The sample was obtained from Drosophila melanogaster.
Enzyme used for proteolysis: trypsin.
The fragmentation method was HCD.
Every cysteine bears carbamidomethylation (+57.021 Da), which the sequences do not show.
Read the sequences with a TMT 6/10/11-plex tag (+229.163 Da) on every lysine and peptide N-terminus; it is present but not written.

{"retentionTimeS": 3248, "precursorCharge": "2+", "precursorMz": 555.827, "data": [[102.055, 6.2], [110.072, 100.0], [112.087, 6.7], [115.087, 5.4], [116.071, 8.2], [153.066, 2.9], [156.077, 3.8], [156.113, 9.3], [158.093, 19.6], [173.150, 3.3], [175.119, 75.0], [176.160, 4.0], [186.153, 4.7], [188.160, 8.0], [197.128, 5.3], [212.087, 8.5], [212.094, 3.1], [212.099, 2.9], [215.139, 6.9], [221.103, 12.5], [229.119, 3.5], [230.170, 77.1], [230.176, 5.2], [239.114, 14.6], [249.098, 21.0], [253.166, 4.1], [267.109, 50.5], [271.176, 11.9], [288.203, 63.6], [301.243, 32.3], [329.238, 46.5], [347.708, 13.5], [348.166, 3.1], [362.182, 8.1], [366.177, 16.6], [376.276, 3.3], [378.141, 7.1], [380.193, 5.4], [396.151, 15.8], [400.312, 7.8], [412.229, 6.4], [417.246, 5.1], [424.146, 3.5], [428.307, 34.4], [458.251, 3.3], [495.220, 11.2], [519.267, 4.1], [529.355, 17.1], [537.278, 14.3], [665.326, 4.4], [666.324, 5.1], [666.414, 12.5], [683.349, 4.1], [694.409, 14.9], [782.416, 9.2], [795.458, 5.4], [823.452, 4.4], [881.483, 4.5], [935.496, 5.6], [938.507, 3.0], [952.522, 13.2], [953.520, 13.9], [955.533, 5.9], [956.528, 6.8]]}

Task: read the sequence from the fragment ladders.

Precursor record: m/z 555.827 | charge 2+ | neutral mass 1109.639 Da.

y series, reading in from the C-terminus, initial value water plus a proton (19.018):
y1 175.119: +156.101 = R
y2 288.203: +113.084 = L/I
y3 417.246: +129.043 = E
y5 683.349: +266.103 = a gap consistent with E + H
y6 782.416: +99.067 = V
Last y ion to whole peptide (MH+): 328.23 = V with the terminal +229.16

b-ion ladder, read starting at the N-terminus, from a single proton (1.007):
b1 329.238: +328.231 = V with the terminal +229.16
b2 428.307: +99.069 = V
b4 694.409: +266.102 = a gap consistent with E + H
b5 823.452: +129.043 = E
Gap from the last b ion to MH+ - H2O: 269.18 = a gap consistent with L/I + R

Putting the steps together: VV{266.102}ELR. This is not a full sequence. Mass does not tell L from I, so L stands for either.

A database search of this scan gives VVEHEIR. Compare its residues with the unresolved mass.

The gap of 266.102 is EH, calculated 266.102.
Its calculated mass is 1109.640 Da, and the precursor gives 1109.639.

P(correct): 98%
Annotation: 102.055 immonium E | 110.072 immonium H | 112.087 immonium R-17 | 158.093 y1-17 | 175.119 y1 | 229.119 internal VE | 230.170 intact tag | 239.114 internal EH-28 | 249.098 internal EH-18 | 267.109 internal EH | 271.176 y2-17 | 288.203 y2 | 301.243 a1 | 329.238 b1 | 347.708 b4(2+) | 348.166 internal VEH-18 | 362.182 internal HEI-18 | 366.177 internal VEH | 378.141 internal EHE-18 | 380.193 internal HEI | 396.151 internal EHE | 400.312 a2 | 412.229 b5(2+) | 417.246 y3 | 428.307 b2 | 495.220 internal VEHE | 529.355 a3 | 537.278 y4-17 | 666.324 y5-17 | 666.414 a4 | 683.349 y5 | 694.409 b4 | 782.416 y6 | 795.458 a5 | 823.452 b5